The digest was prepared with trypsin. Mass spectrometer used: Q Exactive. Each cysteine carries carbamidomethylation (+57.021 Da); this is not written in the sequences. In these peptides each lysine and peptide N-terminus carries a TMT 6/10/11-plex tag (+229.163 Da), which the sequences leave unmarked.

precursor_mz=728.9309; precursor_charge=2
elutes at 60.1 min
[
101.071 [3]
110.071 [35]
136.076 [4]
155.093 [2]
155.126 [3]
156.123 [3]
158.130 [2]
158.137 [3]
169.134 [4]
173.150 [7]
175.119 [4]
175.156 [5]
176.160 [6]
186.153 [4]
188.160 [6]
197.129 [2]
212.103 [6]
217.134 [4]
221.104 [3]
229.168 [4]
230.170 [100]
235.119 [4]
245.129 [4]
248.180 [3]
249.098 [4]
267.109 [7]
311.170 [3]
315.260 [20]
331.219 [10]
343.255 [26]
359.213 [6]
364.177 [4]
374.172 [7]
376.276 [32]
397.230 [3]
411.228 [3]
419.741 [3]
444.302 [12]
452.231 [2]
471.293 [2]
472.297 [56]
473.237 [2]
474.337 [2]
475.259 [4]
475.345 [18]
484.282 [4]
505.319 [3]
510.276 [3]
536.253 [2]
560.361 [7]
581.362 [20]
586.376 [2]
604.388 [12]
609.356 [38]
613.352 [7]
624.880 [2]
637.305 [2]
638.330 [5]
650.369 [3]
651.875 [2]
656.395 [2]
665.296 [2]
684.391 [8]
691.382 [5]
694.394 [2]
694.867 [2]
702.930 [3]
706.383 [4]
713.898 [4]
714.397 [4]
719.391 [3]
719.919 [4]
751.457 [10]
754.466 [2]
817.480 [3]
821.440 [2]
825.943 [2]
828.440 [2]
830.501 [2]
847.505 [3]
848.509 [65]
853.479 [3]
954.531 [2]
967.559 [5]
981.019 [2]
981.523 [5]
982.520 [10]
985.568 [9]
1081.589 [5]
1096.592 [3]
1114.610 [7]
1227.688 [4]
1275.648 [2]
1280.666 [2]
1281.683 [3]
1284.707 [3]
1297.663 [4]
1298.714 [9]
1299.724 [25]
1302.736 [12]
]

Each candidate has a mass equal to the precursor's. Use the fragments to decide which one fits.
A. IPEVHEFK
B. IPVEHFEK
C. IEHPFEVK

Answer: C (IEHPFEVK).

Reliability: 99%
Ion assignments: immonium H at 110.071, PF-28 internal at 217.134, whole tag at 230.170, HP internal at 235.119, PF internal at 245.129, EH-18 internal at 249.098, EH internal at 267.109, a1 at 315.260, b1 at 343.255, PFE internal at 374.172, y1 at 376.276, a2 at 444.302, b2 at 472.297, PFEV internal at 473.237, y2 at 475.345, y6-18^2+ at 484.282, a3 at 581.362, y3-18 at 586.376, y3 at 604.388, b3 at 609.356, y4 at 751.457, y5-18 at 830.501, y5 at 848.509, b5 at 853.479, a6 at 954.531, y6-18 at 967.559, b6 at 982.520, y6 at 985.568, b7 at 1081.589, y7-18 at 1096.592, y7 at 1114.610